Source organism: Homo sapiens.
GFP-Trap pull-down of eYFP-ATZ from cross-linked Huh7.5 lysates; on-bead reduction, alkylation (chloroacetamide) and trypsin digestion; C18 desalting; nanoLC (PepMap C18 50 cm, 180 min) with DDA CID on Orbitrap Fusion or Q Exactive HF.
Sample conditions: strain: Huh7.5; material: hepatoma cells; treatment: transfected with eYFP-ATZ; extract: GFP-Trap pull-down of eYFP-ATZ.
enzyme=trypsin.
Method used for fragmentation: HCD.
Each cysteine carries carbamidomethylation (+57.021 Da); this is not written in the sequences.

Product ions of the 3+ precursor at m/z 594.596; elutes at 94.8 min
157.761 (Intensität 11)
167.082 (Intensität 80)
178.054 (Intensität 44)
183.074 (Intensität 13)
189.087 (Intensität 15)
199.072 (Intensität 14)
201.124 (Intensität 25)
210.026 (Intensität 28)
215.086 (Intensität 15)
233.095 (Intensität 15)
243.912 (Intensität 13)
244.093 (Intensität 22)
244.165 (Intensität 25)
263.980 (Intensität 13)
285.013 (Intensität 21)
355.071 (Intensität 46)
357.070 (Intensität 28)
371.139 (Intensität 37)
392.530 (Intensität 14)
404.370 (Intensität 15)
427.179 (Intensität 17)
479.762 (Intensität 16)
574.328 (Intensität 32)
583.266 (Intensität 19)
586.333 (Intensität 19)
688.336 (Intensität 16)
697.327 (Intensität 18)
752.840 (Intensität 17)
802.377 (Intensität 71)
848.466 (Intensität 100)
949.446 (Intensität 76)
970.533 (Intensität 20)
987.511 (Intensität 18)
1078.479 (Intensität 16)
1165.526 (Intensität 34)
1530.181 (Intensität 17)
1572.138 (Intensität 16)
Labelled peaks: none made
Shortlist: no reliable match